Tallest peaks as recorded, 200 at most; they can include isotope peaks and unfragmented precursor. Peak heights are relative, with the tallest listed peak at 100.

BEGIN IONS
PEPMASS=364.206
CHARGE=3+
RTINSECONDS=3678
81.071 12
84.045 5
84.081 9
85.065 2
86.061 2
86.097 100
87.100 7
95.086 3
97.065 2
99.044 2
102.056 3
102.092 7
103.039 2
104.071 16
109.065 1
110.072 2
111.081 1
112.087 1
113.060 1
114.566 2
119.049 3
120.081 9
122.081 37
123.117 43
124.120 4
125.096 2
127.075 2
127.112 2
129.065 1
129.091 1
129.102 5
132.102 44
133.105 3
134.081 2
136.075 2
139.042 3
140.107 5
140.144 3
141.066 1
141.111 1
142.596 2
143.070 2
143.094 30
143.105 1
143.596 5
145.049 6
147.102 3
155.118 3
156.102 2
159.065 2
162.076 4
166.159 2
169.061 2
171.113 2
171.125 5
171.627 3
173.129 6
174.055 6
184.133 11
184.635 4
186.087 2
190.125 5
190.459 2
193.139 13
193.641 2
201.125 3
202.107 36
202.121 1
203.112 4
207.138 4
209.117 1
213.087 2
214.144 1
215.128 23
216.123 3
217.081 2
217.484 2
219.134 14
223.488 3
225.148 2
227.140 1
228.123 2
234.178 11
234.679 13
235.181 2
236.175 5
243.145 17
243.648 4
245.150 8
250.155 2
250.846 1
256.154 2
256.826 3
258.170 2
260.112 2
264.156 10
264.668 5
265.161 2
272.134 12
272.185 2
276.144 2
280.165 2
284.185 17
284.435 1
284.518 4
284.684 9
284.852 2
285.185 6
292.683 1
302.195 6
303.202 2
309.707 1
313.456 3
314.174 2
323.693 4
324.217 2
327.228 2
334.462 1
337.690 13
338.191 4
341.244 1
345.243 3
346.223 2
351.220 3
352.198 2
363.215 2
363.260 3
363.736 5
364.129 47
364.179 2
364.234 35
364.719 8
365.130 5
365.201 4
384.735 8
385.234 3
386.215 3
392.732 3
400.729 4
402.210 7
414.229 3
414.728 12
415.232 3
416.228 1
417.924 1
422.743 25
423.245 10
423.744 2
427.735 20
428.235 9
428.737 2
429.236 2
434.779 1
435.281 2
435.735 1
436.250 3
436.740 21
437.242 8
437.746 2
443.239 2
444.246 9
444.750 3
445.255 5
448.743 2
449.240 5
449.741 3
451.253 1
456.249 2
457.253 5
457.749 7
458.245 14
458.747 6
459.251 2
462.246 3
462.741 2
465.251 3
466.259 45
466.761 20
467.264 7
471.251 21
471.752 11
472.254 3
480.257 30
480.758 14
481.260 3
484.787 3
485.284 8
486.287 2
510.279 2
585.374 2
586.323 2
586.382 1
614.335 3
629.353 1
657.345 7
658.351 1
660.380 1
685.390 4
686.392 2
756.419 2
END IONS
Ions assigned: 86.097 L/I immonium, 87.100 L/I immonium isotope, 112.087 R-NH3 immonium, 120.081 F immonium, 132.102 y(1)+, 133.105 y(1)+ isotope, 201.125 y(2)-H2O+, 219.134 y(2)+, 264.156 b(4)++, 272.134 b(2)+, 337.690 b(5)++, 338.191 b(5)++ isotope, 386.215 b(6)++, 427.735 b(7)-H2O++, 428.235 b(7)-H2O++ isotope, 428.737 b(7)-H2O++ 2nd isotope, 429.236 b(7)-H2O++ 3rd isotope, 436.740 b(7)++, 437.242 b(7)++ isotope, 437.746 b(7)++ 2nd isotope, 471.251 b(8)-H2O++, 471.752 b(8)-H2O++ isotope, 472.254 b(8)-H2O++ 2nd isotope, 480.257 b(8)++, 480.758 b(8)++ isotope, 481.260 b(8)++ 2nd isotope, 510.279 b(4)-NH3+, 657.345 b(5)-NH3+, 658.351 b(5)-NH3+ isotope
Rank 1: RDVRFPTSL
Match probability: 0.99
Calculated monoisotopic mass: 1089.5931 Da
Intensity explained: 29%
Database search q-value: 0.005
Species: Homo sapiens
Neutral mass: 1089.596 Da
Residues the ladder does not order: R1-D2, V3-R4

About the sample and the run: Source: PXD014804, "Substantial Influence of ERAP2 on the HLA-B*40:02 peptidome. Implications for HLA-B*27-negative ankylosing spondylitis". Species sampled: Homo sapiens. Sample details: strain: HMy2.C1R transfected with HLA-B*40:02; material: B lymphoblastoid cells; extract: HLA class I-bound peptides (W6/32 immunoaffinity, acid elution). No protease was added before measurement. Instrument and fragmentation method: Q Exactive, HCD.